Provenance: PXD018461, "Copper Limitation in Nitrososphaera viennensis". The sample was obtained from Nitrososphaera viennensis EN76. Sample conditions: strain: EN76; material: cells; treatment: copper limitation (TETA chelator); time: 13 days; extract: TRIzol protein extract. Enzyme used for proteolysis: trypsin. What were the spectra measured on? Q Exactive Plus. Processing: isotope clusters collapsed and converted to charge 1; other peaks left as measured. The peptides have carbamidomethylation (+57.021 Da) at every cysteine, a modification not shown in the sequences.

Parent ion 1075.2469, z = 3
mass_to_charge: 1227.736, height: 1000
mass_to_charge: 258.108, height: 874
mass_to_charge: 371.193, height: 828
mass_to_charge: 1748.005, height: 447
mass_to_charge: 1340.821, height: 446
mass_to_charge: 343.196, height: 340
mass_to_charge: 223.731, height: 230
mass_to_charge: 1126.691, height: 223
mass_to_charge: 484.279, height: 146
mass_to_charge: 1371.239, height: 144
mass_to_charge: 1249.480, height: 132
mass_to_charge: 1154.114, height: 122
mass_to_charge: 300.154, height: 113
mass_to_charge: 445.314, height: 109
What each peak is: y4 445.314, y12 1126.691, y13 +T 1227.736, y14 +I 1340.821, y17 +PYF 1748.005, b3 +ADA 258.108, b4 +I 371.193, b5 +L 484.279, a4 343.196, int. DAI 300.154
Interpretation: ADAILFSSLLNSEDPYFITGAQALGALAVKK (confidence 90%)
PTMs: none
Elemental formula: C148H235N35O45
Share of listed intensity explained: 88%
Cleavages seen: 8 of 30
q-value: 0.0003
Protein: Geranylgeranylglyceryl phosphate synthase (NVIE_020530, A0A060HLD8)
Location: 95-125
Species: Nitrososphaera viennensis
Order not fixed by the main ion series: A1-A3, F6-D14, P15-F17, G20-L27, A28-K31